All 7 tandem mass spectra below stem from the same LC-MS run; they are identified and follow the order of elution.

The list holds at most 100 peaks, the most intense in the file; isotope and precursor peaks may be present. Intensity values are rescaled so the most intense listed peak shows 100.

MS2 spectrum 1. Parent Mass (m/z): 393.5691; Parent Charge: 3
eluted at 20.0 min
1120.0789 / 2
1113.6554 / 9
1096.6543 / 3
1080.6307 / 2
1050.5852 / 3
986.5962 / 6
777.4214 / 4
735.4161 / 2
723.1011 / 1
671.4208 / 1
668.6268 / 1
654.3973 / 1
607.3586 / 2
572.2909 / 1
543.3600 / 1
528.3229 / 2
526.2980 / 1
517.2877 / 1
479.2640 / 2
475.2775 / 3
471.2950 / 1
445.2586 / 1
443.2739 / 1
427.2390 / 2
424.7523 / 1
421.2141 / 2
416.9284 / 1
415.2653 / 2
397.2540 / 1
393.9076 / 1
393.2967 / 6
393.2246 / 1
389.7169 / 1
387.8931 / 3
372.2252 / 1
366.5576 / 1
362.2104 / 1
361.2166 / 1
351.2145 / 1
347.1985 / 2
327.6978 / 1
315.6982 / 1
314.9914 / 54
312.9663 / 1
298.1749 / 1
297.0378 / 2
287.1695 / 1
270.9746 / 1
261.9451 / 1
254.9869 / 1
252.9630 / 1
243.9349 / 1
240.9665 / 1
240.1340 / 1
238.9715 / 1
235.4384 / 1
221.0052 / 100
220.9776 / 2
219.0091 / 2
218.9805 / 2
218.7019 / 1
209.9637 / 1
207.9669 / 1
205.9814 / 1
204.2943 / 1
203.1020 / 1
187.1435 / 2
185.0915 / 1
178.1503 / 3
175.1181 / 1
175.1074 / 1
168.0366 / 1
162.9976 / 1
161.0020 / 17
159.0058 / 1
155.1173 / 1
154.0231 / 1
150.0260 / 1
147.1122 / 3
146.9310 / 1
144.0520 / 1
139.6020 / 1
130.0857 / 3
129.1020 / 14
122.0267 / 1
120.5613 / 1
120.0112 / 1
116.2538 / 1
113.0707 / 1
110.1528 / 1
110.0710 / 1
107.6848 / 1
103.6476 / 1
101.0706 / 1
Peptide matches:
#1 KTTLQKM[Oxidation]GKK 0.90
Precursor mass error: +0.2 ppm; Bond coverage: 7 of 9; Measured neutral mass: 1177.685 Da
What each peak is: 101.07 imm(Q); 129.10 y1-18; 130.09 y1-17; 147.11 y1; 240.13 y4^2; 387.89 parent-17^3; 415.27 y4-64; 424.75 y7^2; 475.28 y8^2; 479.26 y4; 517.29 y9-17^2; 543.36 y5-64; 607.36 y5; 671.42 y6-64; 735.42 y6; 986.60 y9-64; 1050.59 y9

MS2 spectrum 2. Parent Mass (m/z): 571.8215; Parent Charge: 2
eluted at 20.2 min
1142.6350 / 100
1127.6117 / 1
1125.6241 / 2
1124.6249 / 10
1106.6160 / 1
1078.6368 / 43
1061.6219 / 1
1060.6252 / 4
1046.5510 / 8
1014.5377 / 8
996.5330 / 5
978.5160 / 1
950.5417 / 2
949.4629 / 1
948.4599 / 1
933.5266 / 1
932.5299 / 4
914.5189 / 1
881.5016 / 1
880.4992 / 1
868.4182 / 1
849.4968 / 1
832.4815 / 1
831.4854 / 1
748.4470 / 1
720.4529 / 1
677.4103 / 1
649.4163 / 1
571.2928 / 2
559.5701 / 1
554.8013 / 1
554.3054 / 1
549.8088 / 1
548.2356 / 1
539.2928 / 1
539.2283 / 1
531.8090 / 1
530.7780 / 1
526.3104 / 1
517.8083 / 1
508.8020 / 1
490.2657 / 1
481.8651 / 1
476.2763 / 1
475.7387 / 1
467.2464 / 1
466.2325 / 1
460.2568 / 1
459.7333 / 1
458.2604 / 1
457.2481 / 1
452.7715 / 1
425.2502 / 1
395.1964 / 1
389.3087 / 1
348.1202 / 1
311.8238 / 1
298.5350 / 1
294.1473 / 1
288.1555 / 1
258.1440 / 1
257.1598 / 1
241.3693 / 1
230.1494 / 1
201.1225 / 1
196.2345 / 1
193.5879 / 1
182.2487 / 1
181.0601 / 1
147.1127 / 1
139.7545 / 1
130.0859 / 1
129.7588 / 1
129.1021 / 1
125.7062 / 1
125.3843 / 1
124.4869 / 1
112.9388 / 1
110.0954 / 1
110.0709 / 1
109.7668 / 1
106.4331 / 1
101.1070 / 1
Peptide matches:
#1 KTRKYATM[Oxidation]K 0.90
Precursor mass error: +0.6 ppm; Bond coverage: 6 of 8; Measured neutral mass: 1141.628 Da
What each peak is: 101.11 a1; 129.10 y1-18; 130.09 y1-17; 147.11 y1; 230.15 b2; 294.15 y2; 395.20 y3; 425.25 b7^2; 457.25 y7^2; 466.23 y4; 649.42 a5; 677.41 b5; 720.45 a6; 748.45 b6; 831.49 b7-18; 832.48 b7-18 13C; 849.50 b7; 932.53 b8-64; 933.53 b8-64 13C; 950.54 y8-64; 978.52 b8-18; 996.53 b8; 1014.54 y8; 1142.64 parent

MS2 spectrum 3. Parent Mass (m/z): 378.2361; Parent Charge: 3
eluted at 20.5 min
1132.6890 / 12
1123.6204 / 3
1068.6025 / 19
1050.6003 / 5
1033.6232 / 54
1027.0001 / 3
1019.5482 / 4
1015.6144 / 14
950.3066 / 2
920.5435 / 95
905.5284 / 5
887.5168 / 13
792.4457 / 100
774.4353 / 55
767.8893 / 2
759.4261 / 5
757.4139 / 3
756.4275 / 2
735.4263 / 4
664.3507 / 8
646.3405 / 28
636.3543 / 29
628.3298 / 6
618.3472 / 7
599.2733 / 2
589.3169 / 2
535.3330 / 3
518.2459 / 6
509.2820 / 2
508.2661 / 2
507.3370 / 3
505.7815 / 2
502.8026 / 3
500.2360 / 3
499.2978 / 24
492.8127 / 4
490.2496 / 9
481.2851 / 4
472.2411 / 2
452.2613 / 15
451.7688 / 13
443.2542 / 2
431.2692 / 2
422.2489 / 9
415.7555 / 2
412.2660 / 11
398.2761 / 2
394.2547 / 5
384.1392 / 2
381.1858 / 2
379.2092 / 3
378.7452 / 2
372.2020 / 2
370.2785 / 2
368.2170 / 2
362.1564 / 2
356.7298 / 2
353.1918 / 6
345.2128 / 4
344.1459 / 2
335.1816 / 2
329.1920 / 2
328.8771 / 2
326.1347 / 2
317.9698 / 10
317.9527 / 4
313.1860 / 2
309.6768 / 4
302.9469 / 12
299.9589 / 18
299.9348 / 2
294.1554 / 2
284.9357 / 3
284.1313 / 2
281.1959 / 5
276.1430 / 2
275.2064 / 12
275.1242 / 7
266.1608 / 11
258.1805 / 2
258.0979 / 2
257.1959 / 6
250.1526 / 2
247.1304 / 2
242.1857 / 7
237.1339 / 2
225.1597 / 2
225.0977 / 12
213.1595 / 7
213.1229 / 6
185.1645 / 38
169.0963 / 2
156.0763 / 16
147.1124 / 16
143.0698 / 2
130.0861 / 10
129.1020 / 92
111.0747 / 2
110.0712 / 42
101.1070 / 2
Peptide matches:
#1 VLKGVHSHKK 0.99
Precursor mass error: -1.0 ppm; Bond coverage: 9 of 9; Measured neutral mass: 1131.686 Da
What each peak is: 101.11 imm(K); 110.07 imm(H); 111.07 imm(H) 13C; 129.10 y1-18; 130.09 y1-17; 147.11 y1; 185.16 a2; 213.16 b2; 225.10 internal HS; 237.13 internal VH; 242.19 internal LK; 250.15 y4^2; 257.20 y2-18; 258.18 y2-17; 266.16 internal HK; 275.21 y2; 294.16 internal GVH; 309.68 y5-18^2; 335.18 internal SHK-18; 344.15 internal HSH-18; 345.21 y9^3; 353.19 internal SHK; 362.16 internal HSH; 368.22 y6^2; 370.28 a4; 381.19 internal GVHS; 394.25 y3-18; 398.28 b4; 412.27 y3; 422.25 internal KGVH; 451.77 y8-18^2; 452.26 y8-17^2; 481.29 y4-18; 490.25 internal HSHK; 499.30 y4; 618.35 y5-18; 636.35 y5; 735.43 y6; 774.44 y7-18; 792.45 y7; 920.54 y8; 1015.61 y9-18; 1033.62 y9; 1132.69 parent

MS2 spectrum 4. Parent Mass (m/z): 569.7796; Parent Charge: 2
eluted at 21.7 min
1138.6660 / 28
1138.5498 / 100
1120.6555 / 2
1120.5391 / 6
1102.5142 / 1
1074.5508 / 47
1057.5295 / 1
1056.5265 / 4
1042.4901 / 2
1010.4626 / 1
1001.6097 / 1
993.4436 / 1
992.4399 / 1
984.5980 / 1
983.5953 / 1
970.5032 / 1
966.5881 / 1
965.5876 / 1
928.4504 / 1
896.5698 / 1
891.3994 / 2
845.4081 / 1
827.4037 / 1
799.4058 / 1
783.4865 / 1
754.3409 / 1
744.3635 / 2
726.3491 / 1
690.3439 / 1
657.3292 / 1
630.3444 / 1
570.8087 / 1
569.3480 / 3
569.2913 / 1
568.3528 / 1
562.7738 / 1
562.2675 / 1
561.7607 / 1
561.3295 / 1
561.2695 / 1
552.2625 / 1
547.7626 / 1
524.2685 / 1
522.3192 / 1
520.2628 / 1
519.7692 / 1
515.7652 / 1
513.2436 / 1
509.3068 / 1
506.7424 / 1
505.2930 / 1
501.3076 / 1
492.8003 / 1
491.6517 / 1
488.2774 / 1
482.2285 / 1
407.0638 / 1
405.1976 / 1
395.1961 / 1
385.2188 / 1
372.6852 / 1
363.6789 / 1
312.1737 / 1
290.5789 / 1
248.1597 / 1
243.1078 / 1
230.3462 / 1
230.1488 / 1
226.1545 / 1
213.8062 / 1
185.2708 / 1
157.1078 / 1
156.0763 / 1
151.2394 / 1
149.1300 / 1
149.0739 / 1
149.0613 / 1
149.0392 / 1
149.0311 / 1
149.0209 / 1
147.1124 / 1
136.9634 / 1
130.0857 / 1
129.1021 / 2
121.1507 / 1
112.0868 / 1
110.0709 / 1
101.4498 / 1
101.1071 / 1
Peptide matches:
#1 RLDTGNSM[Oxidation]TK 0.90
Precursor mass error: -0.2 ppm; Bond coverage: 5 of 9; Measured neutral mass: 1137.545 Da
What each peak is: 101.11 imm(K); 112.09 imm(R-17); 129.10 y1-18; 130.09 y1-17; 147.11 y1; 230.15 y2-18; 248.16 y2; 363.68 b7-18^2; 372.69 b7^2; 385.22 b3; 395.20 y3; 482.23 y4; 561.27 parent-17^2; 657.33 b6; 690.34 y7-64; 726.35 b7-18; 744.36 b7; 754.34 y7; 827.40 b8-64; 891.40 b8; 928.45 b9-64; 992.44 b9; 993.44 b9 13C; 1138.55 parent

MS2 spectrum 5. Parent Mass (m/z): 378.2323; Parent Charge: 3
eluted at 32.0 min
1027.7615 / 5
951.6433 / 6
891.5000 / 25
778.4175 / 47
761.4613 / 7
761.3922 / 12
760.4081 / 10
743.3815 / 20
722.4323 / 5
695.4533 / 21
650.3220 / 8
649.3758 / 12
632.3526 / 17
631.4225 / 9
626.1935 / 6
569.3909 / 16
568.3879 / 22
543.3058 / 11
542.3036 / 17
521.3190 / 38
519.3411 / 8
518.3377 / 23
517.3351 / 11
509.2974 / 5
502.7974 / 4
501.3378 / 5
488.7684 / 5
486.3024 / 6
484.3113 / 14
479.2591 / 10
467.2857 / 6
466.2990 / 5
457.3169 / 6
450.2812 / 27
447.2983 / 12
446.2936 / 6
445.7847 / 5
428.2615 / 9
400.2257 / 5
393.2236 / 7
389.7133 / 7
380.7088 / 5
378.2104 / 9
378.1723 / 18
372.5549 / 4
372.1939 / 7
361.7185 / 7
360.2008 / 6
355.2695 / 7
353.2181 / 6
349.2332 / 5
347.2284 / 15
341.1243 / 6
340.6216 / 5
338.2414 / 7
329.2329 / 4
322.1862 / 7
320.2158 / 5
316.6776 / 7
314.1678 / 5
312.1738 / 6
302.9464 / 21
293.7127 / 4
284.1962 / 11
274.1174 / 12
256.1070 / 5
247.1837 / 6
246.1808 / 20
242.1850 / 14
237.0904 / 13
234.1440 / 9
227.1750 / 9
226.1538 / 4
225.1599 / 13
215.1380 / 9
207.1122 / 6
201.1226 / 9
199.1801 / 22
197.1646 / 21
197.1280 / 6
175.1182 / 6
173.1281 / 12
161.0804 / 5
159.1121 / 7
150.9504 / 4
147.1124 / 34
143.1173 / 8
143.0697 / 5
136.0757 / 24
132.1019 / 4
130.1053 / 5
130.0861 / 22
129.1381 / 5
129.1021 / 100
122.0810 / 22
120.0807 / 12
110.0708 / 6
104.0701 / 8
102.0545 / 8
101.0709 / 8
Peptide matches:
#1 KLIEQAFRK 0.99
Precursor mass error: -1.2 ppm; Bond coverage: 7 of 8; Measured neutral mass: 1131.675 Da
What each peak is: 101.07 imm(Q); 102.05 imm(E); 120.08 imm(F); 129.10 y1-18; 130.09 y1-17; 130.11 y1-18 13C; 147.11 y1; 225.16 b2-17; 234.14 b4-17^2; 242.19 b2; 316.68 y5-17^2; 338.24 b3-17; 355.27 b3; 372.55 parent-17^3; 380.71 y6-18^2; 389.71 y6^2; 450.28 y3; 466.30 b4-18; 467.29 b4-17; 484.31 b4; 502.80 y8^2; 521.32 y4; 632.35 y5-17; 649.38 y5; 760.41 y6-18; 761.39 y6-17; 778.42 y6; 891.50 y7

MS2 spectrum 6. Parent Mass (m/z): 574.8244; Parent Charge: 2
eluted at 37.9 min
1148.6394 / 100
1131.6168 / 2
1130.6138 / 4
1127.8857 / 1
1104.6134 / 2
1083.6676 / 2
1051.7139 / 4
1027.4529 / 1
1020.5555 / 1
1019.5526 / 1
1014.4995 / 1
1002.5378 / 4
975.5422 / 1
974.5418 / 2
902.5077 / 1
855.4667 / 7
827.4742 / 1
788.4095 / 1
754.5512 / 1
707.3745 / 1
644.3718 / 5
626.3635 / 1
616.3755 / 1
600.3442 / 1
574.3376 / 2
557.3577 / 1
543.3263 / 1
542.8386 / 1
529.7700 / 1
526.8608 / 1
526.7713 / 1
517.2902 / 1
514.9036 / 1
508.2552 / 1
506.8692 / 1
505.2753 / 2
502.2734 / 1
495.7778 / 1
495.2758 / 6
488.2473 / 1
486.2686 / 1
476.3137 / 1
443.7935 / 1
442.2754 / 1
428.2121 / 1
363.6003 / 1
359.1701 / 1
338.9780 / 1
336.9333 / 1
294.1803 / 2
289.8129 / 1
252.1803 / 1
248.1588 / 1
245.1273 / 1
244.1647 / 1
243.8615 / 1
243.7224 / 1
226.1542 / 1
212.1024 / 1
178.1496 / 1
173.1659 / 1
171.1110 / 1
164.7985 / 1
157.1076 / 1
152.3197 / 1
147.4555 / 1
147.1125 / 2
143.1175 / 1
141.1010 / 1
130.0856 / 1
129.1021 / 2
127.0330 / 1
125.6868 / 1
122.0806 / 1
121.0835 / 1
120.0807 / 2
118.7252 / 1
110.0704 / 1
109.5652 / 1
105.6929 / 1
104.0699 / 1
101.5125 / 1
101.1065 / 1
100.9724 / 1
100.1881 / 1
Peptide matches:
#1 RTAITTPNFK 0.90
Precursor mass error: -0.6 ppm; Bond coverage: 5 of 9; Measured neutral mass: 1147.634 Da
What each peak is: 101.11 imm(K); 120.08 imm(F); 121.08 imm(F) 13C; 129.10 y1-18; 130.09 y1-17; 147.11 y1; 294.18 y2; 442.28 b4; 488.25 y4-17; 505.28 y4; 543.33 b5; 616.38 a6; 626.36 b6-18; 644.37 b6; 707.37 y6; 827.47 a8; 855.47 b8; 974.54 a9; 975.54 a9 13C; 1002.54 b9; 1148.64 parent

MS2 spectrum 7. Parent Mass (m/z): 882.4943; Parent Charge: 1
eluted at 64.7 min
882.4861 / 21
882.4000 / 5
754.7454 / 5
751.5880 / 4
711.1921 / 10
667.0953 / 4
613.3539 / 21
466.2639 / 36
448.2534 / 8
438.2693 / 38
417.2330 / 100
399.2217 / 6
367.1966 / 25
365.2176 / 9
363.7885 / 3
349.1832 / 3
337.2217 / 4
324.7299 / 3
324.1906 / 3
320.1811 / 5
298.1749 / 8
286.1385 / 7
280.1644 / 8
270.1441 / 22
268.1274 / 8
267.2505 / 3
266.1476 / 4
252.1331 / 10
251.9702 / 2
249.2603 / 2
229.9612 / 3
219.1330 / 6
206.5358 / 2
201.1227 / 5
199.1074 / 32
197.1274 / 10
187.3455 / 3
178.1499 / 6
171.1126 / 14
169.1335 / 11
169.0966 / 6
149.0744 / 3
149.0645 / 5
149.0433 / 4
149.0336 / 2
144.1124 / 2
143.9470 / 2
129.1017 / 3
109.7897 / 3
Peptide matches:
#1 TPAPVPTSL 0.99
Precursor mass error: +1.3 ppm; Bond coverage: 6 of 8; Measured neutral mass: 881.487 Da
What each peak is: 169.10 internal PA; 169.13 internal PV-28; 171.11 a2; 197.13 internal PV; 199.11 b2; 201.12 y2-18; 219.13 y2; 266.15 internal PAP; 268.13 internal PTS-18; 270.14 b3; 280.16 internal VPT-18; 286.14 internal PTS; 298.17 internal VPT; 320.18 y3; 349.18 b4-18; 365.22 internal PAPV; 367.20 b4; 399.22 y4-18; 417.23 y4; 438.27 a5; 448.25 b5-18; 466.26 b5; 613.35 y6; 882.49 parent

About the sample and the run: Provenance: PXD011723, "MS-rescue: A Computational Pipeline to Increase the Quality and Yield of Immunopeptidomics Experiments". Organism: Homo sapiens. Enzyme: none (no digestion step). The instrument used was Orbitrap Fusion Lumos.